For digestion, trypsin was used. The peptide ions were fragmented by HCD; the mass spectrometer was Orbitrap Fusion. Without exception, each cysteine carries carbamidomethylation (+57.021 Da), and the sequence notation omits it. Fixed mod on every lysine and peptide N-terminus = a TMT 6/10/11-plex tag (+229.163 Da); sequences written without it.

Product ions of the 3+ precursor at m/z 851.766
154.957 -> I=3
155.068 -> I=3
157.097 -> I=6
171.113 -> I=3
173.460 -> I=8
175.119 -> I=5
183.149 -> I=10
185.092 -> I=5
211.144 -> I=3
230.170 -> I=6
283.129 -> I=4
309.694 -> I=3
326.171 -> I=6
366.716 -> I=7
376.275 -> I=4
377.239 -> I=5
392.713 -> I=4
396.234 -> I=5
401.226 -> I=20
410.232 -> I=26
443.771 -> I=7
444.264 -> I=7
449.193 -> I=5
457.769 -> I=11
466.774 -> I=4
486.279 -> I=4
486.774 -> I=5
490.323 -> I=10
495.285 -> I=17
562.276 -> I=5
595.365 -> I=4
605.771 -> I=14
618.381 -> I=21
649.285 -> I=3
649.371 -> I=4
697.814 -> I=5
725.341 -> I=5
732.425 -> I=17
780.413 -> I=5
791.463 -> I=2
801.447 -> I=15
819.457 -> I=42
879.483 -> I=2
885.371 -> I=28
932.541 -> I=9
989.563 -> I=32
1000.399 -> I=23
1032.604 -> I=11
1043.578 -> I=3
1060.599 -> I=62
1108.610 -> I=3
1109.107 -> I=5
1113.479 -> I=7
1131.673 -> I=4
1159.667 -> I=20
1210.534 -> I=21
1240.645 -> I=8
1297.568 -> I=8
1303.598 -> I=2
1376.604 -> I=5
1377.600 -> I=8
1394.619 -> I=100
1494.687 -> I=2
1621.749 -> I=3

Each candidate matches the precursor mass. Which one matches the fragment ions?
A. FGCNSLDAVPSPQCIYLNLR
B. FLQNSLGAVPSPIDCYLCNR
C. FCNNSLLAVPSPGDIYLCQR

FLQNSLGAVPSPIDCYLCNR, choice B. Counting the matched b and y ions gives 3 for A, 23 for B and 2 for C.

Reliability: 0.99
Annotated peaks: 175.119 (y_1); 449.193 (y_3); 562.276 (y_4); 725.341 (y_5); 885.371 (y_6); 1000.399 (y_7); 1113.479 (y_8); 1210.534 (y_9); 605.771 (y_9 2+); 1297.568 (y_10); 649.285 (y_10 2+); 1394.619 (y_11); 697.814 (y_11 2+); 1621.749 (y_14); 377.239 (b_1); 490.323 (b_2); 618.381 (b_3); 732.425 (b_4); 819.457 (b_5); 932.541 (b_6); 989.563 (b_7); 1060.599 (b_8); 1159.667 (b_9); 1376.604 (y_11-H2O); 1377.600 (y_11-NH3); 801.447 (b_5-H2O); 1043.578 (b_8-NH3); 791.463 (a_5); 1032.604 (a_8); 1131.673 (a_9); 157.097 (internal-PS-CO); 171.113 (internal-LG); 183.149 (internal-PI-CO); 185.092 (internal-PS); 211.144 (internal-PI); 326.171 (internal-PID); 230.170 (tag ion)